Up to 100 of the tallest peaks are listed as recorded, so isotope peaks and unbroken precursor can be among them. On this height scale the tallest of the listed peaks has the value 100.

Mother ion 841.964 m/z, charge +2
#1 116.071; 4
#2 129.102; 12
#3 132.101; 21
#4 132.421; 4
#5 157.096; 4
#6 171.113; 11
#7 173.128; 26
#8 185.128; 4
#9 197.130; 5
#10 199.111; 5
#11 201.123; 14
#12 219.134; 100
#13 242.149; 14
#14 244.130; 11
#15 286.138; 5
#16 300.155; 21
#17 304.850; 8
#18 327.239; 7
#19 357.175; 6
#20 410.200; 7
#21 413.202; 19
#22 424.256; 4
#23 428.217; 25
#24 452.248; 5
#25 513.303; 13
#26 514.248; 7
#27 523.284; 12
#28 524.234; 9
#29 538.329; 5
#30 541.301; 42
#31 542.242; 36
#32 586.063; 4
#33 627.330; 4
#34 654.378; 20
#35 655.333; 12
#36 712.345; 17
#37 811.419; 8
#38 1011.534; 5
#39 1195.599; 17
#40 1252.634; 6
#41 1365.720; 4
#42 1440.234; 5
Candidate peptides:
1) IGAIDALPSLDEIGVSL (99%)
Mods: none
Explained intensity: 69%
Bond coverage: 8 of 16
Source protein: Uncharacterized sugar kinase YdjE (ydjE, O34768)
Taxon: Bacillus subtilis
Measured neutral mass: 1681.913 Da
Identified fragments: {"132.101": "y1 +L", "219.134": "y2 +S", "171.113": "b2 +IG", "242.149": "b3 +A", "541.301": "b6 +IDA", "654.378": "b7 +L", "1195.599": "b12", "1365.720": "b14 +IG", "201.123": "y2-H2O", "1011.534": "y10-H2O", "452.248": "b5-H2O", "523.284": "b6-H2O", "513.303": "a6", "129.102": "int GV-CO", "157.096": "int GV", "185.128": "int AI", "244.130": "int GVS", "300.155": "int AID", "357.175": "int GAID", "413.202": "int PSLD", "542.242": "int PSLDE"}

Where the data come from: The material is from Bacillus subtilis subsp. subtilis str. 168. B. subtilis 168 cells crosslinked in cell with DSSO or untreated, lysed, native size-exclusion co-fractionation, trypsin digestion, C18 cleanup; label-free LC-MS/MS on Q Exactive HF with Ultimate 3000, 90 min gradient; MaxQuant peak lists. Experimental condition: strain: 168. enzyme=trypsin.